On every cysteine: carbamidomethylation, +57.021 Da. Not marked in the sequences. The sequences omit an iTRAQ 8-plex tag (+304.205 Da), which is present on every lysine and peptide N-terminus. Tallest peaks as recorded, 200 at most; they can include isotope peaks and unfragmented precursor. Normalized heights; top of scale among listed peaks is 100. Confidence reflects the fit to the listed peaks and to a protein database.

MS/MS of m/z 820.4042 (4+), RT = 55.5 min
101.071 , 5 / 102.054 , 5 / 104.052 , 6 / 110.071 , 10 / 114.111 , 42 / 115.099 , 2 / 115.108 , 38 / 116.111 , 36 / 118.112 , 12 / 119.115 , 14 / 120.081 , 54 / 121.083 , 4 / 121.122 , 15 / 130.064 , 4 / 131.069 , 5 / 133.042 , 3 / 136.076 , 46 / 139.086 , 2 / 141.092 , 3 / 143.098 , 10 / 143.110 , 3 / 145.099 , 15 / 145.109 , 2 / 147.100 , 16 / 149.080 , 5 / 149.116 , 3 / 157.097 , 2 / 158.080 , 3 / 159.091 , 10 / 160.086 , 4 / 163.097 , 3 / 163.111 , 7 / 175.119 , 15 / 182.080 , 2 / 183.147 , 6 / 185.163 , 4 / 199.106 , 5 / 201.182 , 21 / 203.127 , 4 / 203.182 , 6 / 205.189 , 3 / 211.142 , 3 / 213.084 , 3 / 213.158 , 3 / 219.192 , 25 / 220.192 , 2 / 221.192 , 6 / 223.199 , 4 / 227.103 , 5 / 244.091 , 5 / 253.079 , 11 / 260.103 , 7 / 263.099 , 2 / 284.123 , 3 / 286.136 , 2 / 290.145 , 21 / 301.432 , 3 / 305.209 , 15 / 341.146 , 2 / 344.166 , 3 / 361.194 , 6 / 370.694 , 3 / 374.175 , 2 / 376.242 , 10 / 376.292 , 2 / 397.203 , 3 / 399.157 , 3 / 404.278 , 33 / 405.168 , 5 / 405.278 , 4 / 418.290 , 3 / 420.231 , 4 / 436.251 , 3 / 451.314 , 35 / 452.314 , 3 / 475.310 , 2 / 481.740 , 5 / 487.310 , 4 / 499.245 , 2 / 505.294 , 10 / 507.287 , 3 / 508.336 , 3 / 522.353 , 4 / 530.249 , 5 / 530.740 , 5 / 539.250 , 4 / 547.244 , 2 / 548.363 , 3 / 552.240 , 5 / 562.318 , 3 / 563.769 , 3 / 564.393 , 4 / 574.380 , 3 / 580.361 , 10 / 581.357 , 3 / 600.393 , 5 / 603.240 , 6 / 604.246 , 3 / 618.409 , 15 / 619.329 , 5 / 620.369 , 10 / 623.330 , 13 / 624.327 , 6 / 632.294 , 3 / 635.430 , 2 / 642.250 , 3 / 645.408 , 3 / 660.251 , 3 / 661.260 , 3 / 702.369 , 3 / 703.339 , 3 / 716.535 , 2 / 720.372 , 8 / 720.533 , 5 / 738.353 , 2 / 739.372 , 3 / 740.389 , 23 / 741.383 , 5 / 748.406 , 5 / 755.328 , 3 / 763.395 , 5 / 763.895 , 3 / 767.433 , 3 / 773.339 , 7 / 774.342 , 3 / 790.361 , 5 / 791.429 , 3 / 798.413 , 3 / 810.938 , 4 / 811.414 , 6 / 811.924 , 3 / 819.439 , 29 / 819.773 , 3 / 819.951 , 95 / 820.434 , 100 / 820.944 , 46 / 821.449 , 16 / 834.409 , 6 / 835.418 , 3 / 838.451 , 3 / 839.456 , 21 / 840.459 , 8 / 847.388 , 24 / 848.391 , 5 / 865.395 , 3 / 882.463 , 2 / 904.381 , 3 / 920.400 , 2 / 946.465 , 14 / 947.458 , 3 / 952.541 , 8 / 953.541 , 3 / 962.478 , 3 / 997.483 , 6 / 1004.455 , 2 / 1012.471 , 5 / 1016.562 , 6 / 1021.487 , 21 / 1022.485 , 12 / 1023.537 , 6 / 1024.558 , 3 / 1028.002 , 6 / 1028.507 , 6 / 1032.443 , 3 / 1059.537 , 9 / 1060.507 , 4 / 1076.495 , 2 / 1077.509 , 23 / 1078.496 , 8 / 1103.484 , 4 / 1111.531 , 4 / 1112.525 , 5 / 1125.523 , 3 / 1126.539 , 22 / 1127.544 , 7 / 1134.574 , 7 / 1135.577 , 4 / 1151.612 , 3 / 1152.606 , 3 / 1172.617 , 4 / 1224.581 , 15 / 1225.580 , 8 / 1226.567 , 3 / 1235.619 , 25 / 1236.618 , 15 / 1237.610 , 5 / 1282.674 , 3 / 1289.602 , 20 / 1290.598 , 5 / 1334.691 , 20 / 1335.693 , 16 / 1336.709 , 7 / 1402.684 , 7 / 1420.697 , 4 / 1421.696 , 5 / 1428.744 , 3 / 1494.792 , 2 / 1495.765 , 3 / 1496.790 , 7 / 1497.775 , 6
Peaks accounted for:
101.071 immonium Q
102.054 immonium E
104.052 immonium M
114.111 tag reporter
115.108 tag reporter
116.111 tag reporter
118.112 tag reporter
119.115 tag reporter
121.122 tag reporter
133.042 immonium C(cam)
305.209 whole tag
370.694 y3 2+
376.242 b1
420.231 y4 2+
451.314 y1
452.314 y1 13C
505.294 b2
562.318 b3
580.361 y2
619.329 b4
702.369 b5-H2O
720.372 b5
740.389 y3
821.449 y4-H2O
834.409 b6
835.418 b6 13C
839.456 y4
840.459 y4 13C
952.541 y5
953.541 y5 13C
962.478 b7
1028.002 y16 2+
1028.507 y16 2+ 13C
1077.509 b8
1151.612 y7
1152.606 y7 13C
1224.581 b9
1225.580 b9 13C
1282.674 y8
Peptide: AEGGTNQDFPEGGFDGLMQAIVCEK (confidence 90%)
Molecular formula: C127[13C]14H220N36[15N]2O47S2
Calculated mass: 3277.5845 Da
Precursor error: +1.0 ppm
Matched intensity: 25%
Observed mass: 3277.588 Da
Residues whose order the peaks leave open: P10-L17, Q19-A20
Likely co-fragmented peptide: MAIFDDEYIIVGSANINDR [z=3] - y1 175.119, y2 290.145, b2 507.287, b3 620.369, b5 882.463, b7 1126.539, b8 1289.602, y12 1334.691, b9 1402.684

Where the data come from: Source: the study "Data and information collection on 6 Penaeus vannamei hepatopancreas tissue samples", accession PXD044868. This one is from Penaeus vannamei. Sample details: material: hepatopancreas; treatment: white spot syndrome virus infection; time: 12 h post infection. Protease used: trypsin. Tandem mass spectra were obtained on Q Exactive HF.